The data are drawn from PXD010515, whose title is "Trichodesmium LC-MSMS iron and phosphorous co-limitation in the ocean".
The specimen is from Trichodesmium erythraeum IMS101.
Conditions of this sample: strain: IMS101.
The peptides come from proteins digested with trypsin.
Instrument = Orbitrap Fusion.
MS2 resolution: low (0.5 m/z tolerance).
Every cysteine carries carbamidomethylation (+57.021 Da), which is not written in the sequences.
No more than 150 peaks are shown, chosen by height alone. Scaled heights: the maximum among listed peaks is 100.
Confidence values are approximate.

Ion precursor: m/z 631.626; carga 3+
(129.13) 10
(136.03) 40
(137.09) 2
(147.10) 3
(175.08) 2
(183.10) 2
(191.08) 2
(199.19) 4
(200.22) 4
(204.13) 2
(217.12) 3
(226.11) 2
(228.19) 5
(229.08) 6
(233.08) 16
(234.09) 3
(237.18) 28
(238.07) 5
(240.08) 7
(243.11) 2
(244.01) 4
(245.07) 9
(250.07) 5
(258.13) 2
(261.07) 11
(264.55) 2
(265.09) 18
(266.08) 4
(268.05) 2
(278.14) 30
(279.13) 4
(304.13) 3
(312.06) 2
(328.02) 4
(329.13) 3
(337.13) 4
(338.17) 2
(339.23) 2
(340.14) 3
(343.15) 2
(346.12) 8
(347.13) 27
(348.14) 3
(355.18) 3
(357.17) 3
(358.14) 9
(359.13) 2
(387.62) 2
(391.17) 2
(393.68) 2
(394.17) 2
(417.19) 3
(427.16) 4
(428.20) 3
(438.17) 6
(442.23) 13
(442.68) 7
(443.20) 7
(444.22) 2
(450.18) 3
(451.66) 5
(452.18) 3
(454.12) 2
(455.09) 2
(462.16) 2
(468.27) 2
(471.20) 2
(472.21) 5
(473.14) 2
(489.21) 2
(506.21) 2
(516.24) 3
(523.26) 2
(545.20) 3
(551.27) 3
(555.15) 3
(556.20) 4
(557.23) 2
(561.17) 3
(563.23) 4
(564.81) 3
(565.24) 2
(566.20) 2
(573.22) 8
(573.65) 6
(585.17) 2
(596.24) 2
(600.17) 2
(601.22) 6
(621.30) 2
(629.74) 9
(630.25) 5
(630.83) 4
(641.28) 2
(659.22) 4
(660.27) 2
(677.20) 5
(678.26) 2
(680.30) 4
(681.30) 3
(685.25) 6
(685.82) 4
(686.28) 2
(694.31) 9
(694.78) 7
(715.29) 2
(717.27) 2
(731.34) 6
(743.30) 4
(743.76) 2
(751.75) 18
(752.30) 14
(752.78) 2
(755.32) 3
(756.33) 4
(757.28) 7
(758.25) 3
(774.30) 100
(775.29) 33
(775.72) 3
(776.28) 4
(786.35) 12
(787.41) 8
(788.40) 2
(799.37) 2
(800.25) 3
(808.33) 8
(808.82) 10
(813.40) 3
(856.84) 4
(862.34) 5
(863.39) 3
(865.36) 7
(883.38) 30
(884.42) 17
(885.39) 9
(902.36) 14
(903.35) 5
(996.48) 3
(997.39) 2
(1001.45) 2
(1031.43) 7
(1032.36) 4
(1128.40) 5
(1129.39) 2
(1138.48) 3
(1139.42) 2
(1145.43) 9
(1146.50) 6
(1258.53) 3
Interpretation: YNIDELNEKPNTDGRD
Match confidence: 0.99
Runners-up: none in contention
PTMs: none
Molecular formula: C78H121N23O32
Bond coverage: 13 of 15
Measured neutral mass: 1891.856 Da
Peak labels: 774.30 y7, 136.03 Y immonium, 775.29 y7 isotope, 278.14 b2, 347.13 y3, 751.75 y13++, 902.36 y8, 261.07 b2-NH3, 808.82 y14++, 1145.43 y10, 694.31 y12++, 573.22 y10++, 1031.43 y9, 865.36 y15++, 1146.50 y10 isotope, 731.34 b6-NH3, 451.66 y8++, 677.20 y6, 862.34 b7, 903.35 y8 isotope, 250.07 a2, 659.22 y6-H2O, 756.33 y7-H2O, 563.23 y5, 1032.36 y9 isotope, 516.24 y9++, 545.20 y5-H2O, 1258.53 y11, 863.39 b7 isotope, 462.16 y4, 678.26 y6 isotope, 489.21 b4-NH3, 506.21 b4, 391.17 b3